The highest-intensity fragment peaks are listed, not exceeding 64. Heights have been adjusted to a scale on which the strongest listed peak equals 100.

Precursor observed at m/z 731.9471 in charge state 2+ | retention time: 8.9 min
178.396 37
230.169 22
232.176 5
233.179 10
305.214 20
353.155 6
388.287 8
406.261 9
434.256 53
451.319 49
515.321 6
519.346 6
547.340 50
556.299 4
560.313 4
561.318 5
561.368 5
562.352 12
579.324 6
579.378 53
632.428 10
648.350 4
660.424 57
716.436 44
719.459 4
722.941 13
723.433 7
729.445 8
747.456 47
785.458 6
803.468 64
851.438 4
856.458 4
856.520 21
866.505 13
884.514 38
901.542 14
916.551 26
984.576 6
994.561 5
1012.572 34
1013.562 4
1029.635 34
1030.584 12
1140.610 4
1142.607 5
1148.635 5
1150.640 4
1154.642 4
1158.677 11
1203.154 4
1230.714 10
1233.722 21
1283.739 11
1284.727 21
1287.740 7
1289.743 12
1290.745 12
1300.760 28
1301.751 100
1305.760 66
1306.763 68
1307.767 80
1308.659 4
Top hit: [+304.2071]-ELLSHQK[+304.2071], 99%
Modified residues: a TMTpro tag on the N-terminus and a TMTpro tag on K7; Bonds covered: 6 of 6; Source protein: rRNA-processing protein EBP2 (EBP2, P36049); Species: Saccharomyces cerevisiae; Residues whose order the peaks leave open: none
Fragment matches: 451.32 [y1+], 579.38 [y2+], 716.44 [y3+], 803.47 [y4+], 916.55 [y5+], 1029.64 [y6+], 515.32 [y6++], 434.26 [b1+], 547.34 [b2+], 660.42 [b3+], 747.46 [b4+], 884.51 [b5+], 1012.57 [b6+], 561.37 [y2-H2O+], 562.35 [y2-NH3+], 785.46 [y4-H2O+], 729.45 [b4-H2O+], 866.51 [b5-H2O+], 994.56 [b6-H2O+], 406.26 [a1+], 519.35 [a2+], 632.43 [a3+], 719.46 [a4+], 856.52 [a5+], 984.58 [a6+], 722.94 [p-H2O++], 723.43 [p-NH3++], 353.16 [internal SHQ], 305.21 [intact tag]

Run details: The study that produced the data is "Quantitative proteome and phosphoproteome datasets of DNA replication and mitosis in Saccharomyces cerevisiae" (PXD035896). Organism(s): Saccharomyces cerevisiae. Recorded for this sample: strain: W303; material: cells; genotype: wild type; medium: YEPD (yeast extract, peptone, glucose); method: TMT isobaric labelling. The proteins had been digested by trypsin. Fragmentation | HCD.